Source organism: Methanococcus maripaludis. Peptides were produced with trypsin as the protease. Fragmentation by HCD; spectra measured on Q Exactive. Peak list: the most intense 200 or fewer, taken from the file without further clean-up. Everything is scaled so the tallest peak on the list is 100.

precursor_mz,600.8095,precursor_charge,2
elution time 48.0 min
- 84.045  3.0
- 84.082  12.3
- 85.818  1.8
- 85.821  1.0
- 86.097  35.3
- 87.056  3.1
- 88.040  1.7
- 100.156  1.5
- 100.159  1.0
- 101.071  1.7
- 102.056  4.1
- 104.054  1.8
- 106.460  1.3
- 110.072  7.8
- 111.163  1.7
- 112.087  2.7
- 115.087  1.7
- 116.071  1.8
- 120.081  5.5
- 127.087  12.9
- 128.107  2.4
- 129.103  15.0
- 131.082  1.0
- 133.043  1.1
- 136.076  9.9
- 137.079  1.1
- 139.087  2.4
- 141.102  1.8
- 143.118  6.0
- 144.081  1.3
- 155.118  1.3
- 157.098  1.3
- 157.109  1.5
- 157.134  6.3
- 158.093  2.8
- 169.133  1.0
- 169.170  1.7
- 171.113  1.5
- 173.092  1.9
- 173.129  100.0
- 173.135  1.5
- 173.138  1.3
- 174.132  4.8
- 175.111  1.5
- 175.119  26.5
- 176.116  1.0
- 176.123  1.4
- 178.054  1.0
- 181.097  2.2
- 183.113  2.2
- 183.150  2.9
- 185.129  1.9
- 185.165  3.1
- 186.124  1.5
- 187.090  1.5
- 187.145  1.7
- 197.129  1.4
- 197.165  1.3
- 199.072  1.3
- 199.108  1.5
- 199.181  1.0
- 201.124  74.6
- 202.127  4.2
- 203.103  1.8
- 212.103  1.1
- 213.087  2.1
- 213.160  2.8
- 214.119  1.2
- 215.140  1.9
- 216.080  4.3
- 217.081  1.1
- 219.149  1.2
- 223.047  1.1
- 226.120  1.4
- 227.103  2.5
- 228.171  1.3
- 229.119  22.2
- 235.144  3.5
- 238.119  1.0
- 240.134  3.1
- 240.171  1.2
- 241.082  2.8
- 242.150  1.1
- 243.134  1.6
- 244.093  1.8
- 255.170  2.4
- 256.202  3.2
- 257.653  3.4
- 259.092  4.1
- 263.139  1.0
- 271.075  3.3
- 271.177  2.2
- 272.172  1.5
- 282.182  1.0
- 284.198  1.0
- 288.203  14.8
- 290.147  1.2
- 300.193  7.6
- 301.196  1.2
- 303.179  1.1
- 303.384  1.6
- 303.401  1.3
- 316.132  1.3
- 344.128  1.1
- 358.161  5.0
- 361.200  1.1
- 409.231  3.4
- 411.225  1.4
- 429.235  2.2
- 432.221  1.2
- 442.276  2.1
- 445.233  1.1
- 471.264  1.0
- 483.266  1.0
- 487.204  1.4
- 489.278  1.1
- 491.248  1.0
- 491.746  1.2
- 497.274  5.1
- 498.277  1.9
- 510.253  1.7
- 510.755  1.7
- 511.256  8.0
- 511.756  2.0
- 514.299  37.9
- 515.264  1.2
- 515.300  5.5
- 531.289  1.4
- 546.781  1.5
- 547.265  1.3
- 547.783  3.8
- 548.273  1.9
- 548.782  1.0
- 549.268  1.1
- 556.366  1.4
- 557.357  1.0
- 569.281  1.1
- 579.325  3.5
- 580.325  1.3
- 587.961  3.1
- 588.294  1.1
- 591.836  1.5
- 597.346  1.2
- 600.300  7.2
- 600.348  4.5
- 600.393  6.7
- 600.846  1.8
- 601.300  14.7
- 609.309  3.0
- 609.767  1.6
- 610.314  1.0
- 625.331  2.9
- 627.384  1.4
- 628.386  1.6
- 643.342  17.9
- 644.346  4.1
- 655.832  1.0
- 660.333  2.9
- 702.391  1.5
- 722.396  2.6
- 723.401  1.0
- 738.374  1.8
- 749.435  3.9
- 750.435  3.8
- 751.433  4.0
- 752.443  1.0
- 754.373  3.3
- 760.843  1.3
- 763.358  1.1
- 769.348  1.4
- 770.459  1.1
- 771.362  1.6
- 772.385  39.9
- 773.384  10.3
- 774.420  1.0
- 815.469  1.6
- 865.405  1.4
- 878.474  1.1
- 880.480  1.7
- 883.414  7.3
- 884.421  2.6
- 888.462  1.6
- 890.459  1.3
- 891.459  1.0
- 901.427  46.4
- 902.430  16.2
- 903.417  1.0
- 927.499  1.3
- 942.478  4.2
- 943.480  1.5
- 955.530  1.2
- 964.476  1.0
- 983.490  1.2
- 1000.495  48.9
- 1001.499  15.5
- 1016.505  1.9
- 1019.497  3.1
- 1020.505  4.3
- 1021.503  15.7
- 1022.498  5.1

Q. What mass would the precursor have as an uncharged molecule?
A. 1199.604 Da, the result of (m/z minus 1.00728) times 2.

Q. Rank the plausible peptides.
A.
1. SIVEEEPELR - 0.99

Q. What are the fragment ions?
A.
173.129: a2
201.124: b2
1000.495: y8
901.427: y7
772.385: y6
514.299: y4
86.097: imm(L/I)
175.119: y1
229.119: int VE
643.342: y5
902.430: y7 13C
1001.499: y8 13C
288.203: y2
773.384: y6 13C
300.193: b3
883.414: y7-H2O
515.300: y4 13C
497.274: y4-NH3
358.161: int VEE
174.132: a2 13C
202.127: b2 13C
644.346: y5 13C
102.056: imm(E)
259.092: int EE
754.373: y6-H2O
185.165: int IV-CO
84.045: imm(E-H2O)
625.331: y5-H2O
158.093: y1-NH3
213.160: int IV
241.082: int EE-H2O
112.087: imm(R-NH3)
884.421: y7-H2O 13C
227.103: int EP
429.235: b4
271.177: y2-NH3
183.113: b2-H2O
498.277: y4-NH3 13C
215.140: int EL-CO
243.134: int EL
157.109: y1-H2O
199.108: int EP-CO
176.123: y1 13C
411.225: b4-H2O
487.204: int VEEE
301.196: b3 13C
491.746: y8-H2O^2+
282.182: b3-H2O

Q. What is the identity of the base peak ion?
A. The signal at m/z 173.129 is annotated a2: the first 2 residues (SI), charge 1+, minus CO.